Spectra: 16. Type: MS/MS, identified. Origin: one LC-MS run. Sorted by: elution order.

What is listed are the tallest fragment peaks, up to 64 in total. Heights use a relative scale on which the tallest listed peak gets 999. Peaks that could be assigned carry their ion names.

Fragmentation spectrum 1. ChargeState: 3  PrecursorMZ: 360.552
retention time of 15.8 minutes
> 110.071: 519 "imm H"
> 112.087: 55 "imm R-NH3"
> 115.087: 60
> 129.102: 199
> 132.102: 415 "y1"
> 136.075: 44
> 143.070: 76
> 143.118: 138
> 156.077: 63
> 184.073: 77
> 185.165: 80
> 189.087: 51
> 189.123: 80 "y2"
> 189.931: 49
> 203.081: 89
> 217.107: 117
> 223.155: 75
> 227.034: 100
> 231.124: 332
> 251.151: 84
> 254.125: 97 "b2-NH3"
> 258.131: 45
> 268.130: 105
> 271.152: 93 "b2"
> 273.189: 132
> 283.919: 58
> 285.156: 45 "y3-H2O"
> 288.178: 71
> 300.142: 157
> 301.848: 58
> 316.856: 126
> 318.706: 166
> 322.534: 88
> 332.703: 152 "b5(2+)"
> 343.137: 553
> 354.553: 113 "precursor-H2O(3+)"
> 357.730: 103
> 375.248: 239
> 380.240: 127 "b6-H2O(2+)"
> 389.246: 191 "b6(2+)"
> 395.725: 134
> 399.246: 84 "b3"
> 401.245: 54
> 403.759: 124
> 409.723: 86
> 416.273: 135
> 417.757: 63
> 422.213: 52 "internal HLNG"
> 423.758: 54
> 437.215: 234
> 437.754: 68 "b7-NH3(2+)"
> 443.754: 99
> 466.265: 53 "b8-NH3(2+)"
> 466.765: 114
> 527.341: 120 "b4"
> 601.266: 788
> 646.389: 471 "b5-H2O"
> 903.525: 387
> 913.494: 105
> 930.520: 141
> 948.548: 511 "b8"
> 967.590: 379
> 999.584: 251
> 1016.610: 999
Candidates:
#1 NRKKHLNGL (99%)

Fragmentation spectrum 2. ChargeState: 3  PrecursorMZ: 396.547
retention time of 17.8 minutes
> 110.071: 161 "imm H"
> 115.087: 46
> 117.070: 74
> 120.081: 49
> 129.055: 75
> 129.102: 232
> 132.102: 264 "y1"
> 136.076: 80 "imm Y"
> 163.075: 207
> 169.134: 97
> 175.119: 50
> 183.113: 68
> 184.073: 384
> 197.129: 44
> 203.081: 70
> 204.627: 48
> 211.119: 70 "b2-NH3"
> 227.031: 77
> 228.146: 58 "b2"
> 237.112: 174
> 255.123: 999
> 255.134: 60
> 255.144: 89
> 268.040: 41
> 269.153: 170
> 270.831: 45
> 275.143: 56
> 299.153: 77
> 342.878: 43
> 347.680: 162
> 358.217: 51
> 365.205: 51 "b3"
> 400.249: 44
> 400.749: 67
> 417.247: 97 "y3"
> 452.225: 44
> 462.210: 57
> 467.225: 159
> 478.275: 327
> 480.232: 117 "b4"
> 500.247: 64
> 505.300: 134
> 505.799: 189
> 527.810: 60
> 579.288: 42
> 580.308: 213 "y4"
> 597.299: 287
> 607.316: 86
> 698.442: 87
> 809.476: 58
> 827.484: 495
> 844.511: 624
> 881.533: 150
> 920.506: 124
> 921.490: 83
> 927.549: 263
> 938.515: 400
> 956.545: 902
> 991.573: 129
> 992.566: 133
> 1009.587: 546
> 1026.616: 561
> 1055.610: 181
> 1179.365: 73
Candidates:
#1 ARHDKYERL (90%)

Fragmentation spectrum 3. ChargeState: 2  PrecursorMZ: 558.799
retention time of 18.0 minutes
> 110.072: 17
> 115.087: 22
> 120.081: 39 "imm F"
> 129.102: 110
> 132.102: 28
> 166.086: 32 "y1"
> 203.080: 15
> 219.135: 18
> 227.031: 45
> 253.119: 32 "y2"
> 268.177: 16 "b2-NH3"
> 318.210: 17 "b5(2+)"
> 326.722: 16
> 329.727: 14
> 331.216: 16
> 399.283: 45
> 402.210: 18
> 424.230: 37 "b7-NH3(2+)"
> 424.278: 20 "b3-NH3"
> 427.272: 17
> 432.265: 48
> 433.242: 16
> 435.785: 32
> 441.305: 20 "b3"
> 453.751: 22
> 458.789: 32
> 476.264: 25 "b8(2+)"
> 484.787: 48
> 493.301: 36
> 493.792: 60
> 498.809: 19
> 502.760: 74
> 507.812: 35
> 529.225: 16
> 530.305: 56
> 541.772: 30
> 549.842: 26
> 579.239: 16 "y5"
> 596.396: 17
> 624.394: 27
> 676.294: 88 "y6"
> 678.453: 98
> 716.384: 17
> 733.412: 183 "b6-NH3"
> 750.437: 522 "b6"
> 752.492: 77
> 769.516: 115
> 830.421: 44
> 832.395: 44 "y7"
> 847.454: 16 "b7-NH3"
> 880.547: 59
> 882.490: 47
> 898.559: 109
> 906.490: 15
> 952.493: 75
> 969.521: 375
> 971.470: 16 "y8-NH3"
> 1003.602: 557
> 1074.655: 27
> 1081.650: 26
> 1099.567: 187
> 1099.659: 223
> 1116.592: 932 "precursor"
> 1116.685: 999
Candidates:
#1 KRRPPDNSF (99%)

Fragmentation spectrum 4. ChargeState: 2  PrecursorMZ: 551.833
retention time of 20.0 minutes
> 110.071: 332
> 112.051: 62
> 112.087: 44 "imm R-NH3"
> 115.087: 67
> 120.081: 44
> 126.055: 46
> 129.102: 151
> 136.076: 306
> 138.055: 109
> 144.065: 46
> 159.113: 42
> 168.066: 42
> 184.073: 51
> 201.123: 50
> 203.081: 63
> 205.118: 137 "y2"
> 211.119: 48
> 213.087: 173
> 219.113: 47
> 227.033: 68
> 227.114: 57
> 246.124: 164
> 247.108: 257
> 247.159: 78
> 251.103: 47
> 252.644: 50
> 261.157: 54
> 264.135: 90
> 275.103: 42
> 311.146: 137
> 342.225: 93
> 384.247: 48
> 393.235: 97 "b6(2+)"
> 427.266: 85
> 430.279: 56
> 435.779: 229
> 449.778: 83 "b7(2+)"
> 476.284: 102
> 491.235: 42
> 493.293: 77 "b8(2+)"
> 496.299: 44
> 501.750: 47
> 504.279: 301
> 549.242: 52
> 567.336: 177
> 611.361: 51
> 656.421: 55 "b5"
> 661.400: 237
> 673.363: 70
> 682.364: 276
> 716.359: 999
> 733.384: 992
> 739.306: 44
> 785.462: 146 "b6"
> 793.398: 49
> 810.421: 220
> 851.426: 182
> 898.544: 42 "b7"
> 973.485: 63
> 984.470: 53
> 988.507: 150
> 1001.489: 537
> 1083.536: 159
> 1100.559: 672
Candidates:
#1 KRKKDEISV (90%)

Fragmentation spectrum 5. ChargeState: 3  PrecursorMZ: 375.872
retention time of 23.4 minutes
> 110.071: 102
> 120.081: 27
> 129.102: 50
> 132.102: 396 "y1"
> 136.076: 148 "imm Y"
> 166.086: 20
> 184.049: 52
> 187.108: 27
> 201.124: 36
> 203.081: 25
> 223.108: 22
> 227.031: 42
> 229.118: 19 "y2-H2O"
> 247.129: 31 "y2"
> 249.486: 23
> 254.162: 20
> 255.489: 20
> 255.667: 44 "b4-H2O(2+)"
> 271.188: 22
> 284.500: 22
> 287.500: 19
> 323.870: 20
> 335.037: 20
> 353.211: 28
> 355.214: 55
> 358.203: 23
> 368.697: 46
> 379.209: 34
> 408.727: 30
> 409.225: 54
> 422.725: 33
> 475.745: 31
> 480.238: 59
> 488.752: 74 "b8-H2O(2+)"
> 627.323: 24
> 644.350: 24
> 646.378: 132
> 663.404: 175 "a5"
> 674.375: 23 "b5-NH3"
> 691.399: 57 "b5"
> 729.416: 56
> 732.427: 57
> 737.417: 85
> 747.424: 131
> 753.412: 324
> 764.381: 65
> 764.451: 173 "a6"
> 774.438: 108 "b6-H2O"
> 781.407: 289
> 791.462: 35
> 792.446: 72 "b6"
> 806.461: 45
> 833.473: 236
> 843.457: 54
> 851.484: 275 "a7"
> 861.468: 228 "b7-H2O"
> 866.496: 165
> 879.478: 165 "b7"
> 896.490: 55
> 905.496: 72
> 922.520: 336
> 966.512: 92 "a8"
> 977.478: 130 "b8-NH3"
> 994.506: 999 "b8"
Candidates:
#1 RRKSYTSDL (99%)

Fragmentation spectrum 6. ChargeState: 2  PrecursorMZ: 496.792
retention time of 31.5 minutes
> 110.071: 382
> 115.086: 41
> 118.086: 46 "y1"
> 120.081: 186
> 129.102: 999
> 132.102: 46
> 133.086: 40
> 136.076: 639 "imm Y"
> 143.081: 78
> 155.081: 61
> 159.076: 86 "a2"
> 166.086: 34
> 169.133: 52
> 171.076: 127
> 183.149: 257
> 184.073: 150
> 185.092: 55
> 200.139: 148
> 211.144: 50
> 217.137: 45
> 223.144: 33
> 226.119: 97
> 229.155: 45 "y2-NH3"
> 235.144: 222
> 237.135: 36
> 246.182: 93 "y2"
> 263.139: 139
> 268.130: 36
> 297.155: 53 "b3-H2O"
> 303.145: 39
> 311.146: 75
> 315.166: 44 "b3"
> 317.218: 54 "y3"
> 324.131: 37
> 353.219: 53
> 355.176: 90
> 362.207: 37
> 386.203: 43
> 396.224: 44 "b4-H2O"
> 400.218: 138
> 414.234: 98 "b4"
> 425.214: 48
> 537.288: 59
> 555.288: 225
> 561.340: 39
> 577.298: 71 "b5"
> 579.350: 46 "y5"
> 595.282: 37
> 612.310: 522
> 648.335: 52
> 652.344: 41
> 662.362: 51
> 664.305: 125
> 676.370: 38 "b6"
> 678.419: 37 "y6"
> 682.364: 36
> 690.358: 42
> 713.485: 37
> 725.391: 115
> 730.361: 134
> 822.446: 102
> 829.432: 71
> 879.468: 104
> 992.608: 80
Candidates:
#1 DAKVYVAKV (99%)

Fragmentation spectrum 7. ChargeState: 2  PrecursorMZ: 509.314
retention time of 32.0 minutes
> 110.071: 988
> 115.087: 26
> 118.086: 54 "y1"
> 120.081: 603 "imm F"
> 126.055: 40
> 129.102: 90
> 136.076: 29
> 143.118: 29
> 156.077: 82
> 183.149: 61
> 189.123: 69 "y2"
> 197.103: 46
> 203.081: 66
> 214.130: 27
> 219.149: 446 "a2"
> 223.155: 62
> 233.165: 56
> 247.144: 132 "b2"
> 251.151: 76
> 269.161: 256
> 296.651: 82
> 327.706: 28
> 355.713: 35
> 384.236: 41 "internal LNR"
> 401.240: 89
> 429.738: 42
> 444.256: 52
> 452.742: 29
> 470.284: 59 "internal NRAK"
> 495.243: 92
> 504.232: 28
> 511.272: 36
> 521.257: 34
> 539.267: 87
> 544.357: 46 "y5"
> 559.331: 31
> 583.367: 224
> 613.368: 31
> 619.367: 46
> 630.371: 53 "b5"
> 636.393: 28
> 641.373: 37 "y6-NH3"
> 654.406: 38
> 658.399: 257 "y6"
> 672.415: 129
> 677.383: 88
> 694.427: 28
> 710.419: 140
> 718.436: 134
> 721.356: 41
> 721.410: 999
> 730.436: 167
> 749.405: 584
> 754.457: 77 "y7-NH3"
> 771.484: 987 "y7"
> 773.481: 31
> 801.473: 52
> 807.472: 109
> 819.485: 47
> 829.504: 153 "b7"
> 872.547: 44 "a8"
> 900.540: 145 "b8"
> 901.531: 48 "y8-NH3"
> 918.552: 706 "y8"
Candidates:
#1 VFLNRAKAV (99%)

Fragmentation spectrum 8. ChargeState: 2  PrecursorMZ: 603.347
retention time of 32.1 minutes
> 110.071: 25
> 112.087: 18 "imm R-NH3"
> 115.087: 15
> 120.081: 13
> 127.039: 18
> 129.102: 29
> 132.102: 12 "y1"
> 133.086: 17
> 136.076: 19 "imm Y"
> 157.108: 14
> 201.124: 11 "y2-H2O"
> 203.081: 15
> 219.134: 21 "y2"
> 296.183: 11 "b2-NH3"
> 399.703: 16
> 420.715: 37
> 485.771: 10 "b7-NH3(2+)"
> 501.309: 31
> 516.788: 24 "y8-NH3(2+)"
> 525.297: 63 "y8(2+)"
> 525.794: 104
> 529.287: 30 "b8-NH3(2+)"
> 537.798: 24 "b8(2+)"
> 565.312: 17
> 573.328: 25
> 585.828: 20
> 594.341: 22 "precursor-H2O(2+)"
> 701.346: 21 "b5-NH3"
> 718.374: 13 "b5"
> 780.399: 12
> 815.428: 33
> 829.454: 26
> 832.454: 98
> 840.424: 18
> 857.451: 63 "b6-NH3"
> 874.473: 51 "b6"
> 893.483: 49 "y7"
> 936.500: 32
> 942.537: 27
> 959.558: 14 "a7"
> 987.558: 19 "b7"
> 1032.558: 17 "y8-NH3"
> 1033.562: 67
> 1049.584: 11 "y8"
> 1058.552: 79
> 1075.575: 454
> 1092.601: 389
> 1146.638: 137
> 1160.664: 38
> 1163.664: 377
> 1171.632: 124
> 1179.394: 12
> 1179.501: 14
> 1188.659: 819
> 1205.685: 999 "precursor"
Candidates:
#1 RRYNQRISL (90%)

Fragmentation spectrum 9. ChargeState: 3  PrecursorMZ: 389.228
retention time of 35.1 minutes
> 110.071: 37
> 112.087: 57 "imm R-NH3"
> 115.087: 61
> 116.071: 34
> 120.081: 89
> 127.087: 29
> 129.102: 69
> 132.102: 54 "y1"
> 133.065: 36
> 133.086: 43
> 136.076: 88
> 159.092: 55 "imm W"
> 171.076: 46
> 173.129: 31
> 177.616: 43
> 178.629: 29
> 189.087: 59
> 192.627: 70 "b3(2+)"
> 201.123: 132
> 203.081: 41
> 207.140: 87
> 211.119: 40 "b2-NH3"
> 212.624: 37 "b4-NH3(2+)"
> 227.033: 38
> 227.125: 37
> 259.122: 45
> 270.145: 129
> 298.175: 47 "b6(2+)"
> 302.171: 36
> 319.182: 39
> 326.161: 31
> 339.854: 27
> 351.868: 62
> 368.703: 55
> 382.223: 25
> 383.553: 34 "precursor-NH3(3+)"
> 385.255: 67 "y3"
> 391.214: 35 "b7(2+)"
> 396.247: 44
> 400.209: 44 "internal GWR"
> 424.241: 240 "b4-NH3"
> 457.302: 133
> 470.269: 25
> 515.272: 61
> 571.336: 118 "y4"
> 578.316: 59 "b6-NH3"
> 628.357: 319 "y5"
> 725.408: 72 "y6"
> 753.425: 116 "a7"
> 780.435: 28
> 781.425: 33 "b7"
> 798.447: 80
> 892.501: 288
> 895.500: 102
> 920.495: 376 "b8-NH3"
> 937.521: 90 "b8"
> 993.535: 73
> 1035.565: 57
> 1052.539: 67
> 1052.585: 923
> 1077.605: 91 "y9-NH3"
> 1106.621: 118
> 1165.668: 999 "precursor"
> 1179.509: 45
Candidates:
#1 ARRGPGWRPL (99%)

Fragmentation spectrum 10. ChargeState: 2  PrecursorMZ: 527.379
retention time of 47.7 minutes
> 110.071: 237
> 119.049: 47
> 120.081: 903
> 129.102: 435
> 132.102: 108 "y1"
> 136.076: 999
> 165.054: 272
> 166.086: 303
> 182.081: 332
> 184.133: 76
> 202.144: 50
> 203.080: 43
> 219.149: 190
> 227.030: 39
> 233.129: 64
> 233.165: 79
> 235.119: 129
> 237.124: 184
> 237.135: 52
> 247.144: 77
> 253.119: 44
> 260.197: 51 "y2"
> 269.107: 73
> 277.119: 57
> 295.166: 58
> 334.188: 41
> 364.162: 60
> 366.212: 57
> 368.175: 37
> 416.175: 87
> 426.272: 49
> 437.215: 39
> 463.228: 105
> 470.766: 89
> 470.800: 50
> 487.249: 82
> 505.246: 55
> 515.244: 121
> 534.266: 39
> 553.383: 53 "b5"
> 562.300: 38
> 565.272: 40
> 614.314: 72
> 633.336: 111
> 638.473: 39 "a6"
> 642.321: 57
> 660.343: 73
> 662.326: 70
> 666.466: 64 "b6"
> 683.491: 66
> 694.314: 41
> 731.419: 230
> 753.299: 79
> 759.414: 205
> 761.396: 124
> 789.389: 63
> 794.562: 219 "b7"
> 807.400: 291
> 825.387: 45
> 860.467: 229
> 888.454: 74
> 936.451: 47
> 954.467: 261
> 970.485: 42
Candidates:
#1 ARLVLLKKL (90%)

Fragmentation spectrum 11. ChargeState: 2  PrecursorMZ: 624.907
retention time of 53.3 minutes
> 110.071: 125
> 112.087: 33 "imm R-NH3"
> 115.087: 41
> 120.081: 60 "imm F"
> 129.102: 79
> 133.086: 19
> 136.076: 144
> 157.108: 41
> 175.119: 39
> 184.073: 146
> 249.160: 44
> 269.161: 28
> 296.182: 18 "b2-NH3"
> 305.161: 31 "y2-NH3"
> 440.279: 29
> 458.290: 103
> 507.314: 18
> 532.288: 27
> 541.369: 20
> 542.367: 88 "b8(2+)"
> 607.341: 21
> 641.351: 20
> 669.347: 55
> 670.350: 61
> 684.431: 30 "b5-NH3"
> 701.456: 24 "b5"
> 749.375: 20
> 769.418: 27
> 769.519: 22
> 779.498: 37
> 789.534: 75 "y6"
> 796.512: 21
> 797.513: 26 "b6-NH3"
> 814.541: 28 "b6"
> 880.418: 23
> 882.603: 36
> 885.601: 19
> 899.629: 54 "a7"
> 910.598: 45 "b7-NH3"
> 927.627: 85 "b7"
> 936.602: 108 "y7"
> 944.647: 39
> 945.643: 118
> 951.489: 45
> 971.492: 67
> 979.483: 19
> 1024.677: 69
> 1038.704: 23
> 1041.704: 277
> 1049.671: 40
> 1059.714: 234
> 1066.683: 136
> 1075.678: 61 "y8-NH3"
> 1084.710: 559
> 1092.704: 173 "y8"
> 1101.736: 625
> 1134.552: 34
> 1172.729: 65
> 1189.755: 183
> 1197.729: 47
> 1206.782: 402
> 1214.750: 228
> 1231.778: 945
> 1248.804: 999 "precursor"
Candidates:
#1 RRFLKLLRF (90%)

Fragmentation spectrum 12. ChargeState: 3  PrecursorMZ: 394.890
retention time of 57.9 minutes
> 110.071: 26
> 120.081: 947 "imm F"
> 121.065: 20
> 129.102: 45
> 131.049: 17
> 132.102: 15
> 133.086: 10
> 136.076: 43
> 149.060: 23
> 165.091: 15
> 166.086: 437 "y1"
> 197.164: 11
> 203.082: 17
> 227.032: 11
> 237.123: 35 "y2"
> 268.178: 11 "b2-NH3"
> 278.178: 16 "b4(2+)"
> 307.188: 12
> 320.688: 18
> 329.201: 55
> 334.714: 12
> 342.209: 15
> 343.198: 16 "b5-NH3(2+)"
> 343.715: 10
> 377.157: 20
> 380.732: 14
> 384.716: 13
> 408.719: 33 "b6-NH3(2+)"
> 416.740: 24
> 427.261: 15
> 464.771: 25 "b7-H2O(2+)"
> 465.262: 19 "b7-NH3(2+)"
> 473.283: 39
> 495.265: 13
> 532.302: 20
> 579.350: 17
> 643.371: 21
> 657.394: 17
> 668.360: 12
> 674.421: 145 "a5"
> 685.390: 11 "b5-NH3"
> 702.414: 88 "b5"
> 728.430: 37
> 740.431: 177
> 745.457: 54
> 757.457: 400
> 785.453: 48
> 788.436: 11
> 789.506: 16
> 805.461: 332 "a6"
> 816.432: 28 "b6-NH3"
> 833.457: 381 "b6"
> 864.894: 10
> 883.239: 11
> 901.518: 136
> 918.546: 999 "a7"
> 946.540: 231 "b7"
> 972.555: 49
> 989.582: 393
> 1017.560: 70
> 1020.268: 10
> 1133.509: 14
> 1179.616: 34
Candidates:
#1 KRRNFMLAF (99%)

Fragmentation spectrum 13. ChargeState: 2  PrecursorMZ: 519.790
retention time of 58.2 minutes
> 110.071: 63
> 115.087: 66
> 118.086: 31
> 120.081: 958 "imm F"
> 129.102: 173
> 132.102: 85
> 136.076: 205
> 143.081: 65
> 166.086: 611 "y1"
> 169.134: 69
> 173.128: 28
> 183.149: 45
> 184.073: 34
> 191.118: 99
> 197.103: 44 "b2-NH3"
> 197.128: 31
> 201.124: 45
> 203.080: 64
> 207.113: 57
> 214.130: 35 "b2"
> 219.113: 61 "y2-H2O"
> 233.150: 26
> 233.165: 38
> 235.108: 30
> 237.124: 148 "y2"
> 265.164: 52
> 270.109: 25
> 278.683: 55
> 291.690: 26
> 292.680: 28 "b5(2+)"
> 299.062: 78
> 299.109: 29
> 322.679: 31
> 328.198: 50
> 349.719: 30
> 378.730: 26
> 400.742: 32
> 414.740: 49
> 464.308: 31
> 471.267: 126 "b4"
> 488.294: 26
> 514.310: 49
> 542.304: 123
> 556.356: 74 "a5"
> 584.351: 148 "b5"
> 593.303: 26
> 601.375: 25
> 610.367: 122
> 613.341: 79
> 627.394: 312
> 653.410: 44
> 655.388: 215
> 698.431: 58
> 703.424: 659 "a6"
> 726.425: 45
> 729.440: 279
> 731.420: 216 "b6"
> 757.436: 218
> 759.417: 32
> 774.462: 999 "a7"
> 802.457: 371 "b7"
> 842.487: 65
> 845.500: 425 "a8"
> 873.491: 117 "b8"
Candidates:
#1 GRKELFAAF (99%)

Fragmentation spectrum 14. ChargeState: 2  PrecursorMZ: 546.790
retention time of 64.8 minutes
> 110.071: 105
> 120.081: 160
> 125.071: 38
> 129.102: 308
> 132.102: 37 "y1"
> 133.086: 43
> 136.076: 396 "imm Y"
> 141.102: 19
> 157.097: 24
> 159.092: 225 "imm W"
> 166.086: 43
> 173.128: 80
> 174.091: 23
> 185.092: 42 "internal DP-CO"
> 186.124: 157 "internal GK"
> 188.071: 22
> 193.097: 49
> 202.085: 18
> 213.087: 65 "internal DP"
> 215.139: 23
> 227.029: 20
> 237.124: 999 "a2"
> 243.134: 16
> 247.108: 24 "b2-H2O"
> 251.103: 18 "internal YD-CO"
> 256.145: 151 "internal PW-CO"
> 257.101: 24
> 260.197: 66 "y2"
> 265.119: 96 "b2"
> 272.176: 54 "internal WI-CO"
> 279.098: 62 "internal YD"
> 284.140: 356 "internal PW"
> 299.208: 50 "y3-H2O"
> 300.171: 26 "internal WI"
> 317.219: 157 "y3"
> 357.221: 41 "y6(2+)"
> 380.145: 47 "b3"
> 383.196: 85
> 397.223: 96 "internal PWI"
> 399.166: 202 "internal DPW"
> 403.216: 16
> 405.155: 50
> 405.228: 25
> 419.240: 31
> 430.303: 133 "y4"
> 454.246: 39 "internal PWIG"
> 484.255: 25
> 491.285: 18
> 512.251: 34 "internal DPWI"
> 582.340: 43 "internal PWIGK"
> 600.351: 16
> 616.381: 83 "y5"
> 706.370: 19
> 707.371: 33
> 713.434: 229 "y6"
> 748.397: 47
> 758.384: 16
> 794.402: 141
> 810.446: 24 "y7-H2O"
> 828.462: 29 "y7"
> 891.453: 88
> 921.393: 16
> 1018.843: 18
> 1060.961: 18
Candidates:
#1 TYDPWIGKL (99%)

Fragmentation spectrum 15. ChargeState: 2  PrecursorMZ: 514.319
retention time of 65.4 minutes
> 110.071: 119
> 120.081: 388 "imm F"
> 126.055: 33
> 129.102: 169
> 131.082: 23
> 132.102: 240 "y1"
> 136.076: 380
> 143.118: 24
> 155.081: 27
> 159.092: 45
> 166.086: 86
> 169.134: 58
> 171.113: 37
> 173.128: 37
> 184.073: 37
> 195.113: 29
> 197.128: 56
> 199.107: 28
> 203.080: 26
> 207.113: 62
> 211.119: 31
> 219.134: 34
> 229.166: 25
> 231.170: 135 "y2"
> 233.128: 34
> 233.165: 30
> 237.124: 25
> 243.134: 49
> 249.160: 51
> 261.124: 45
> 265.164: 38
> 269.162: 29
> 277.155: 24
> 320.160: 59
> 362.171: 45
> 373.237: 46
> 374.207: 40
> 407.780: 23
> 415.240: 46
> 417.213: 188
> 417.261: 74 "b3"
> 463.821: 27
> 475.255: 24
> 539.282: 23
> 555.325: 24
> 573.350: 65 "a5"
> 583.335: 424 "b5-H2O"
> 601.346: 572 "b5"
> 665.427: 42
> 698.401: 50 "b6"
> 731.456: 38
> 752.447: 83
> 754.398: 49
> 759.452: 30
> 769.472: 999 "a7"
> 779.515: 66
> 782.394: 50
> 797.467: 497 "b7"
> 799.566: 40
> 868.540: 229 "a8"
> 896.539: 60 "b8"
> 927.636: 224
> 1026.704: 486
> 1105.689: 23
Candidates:
#1 RFLPSPVVI (98%)

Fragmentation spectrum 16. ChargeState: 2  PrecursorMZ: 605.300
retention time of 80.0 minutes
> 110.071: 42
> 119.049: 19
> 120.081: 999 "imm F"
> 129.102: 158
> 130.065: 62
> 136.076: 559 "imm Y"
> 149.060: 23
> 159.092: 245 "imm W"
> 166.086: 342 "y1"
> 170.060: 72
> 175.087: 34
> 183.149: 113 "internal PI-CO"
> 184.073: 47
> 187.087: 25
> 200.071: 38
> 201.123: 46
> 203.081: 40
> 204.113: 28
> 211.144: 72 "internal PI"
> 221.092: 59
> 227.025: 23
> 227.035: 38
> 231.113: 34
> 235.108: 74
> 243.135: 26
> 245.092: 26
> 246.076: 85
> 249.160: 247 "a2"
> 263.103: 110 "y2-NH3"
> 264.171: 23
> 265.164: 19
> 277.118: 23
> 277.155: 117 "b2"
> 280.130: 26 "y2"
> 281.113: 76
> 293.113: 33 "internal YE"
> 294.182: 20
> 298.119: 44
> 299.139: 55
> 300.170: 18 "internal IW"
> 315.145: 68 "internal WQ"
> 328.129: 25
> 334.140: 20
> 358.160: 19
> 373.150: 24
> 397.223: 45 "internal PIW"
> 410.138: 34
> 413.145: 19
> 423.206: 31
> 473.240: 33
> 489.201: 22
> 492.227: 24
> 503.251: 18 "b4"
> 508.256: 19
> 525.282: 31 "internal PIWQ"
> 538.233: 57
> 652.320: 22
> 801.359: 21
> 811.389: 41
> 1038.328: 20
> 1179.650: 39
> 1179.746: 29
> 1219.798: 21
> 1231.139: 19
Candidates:
#1 LYEPIWQNF (95%)

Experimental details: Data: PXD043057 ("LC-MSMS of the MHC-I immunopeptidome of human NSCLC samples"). The sample comes from Homo sapiens. The sample: material: lung tumor tissue; clinical group: non-small cell lung carcinoma; extract: MHC class I immunoprecipitation (W6/32), eluted peptides. These peptides were analyzed without prior protease digestion. Which instrument? orbitrap.